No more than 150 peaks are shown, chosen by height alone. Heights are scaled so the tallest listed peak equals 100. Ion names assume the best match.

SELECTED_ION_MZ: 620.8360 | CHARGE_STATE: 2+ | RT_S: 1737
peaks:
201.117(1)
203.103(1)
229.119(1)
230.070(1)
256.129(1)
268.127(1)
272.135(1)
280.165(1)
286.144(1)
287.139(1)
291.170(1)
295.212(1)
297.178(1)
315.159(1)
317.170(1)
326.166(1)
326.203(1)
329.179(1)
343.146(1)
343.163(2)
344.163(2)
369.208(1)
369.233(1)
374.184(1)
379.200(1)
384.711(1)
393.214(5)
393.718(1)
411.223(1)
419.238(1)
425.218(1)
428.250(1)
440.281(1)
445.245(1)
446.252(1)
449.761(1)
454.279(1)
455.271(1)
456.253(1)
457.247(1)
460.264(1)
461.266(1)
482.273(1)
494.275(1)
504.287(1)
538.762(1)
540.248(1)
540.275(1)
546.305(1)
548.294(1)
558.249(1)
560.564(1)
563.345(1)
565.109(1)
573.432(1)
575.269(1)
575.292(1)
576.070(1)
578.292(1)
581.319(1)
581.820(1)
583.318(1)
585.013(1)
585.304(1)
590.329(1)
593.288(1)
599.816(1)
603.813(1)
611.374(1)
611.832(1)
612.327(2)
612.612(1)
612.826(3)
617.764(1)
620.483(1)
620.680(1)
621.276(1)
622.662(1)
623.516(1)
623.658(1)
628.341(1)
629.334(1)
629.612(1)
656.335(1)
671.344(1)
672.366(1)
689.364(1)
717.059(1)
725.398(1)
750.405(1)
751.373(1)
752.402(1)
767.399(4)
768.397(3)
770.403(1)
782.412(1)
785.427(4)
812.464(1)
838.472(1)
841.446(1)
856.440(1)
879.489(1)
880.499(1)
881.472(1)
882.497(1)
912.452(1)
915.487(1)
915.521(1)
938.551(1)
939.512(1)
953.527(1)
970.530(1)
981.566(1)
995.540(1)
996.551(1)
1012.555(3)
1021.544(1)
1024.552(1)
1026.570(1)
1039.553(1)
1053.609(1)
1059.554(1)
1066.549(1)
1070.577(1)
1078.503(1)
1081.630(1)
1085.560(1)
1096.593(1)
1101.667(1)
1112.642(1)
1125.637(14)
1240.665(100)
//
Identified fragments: {"229.119": "b(2)+", "268.127": "b(3)-H2O+", "286.144": "b(3)+", "287.139": "y(2)-NH3+", "343.163": "b(4)+", "393.214": "y(6)++", "393.718": "y(6)++ M+1", "428.250": "a(5)+", "449.761": "y(7)++", "456.253": "b(5)+", "460.264": "y(3)+", "482.273": "internal-PLDR", "575.292": "y(4)+", "611.832": "prec-H2O++", "612.327": "prec-NH3++", "612.826": "prec-NH3++ M+1", "671.344": "y(5)-NH3+", "785.427": "y(6)+", "881.472": "y(7)-NH3+", "995.540": "y(9)-NH3+", "996.551": "y(9)-NH3+ M+1", "1012.555": "y(9)+", "1066.549": "b(10)+", "1125.637": "y(10)+", "1240.665": "prec+"}
Best hit: DLGGIPLDRER
ID confidence: firm, 99%
PTMs: none; Calculated mass: 1239.6571 Da; Precursor error: +0.2 ppm; Intensity explained: 76%; Backbone bonds with an ion: 8 of 10; Taxon: Caulobacter vibrioides; Order taken from the database: P6-L7, R9-E10

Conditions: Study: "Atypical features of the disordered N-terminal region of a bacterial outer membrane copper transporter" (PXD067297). The sample was sourced from Caulobacter vibrioides NA1000. Sample conditions: strain: NA1000; medium: PYE. Proteins were digested with trypsin. Note that the instrument was timsTOF Pro.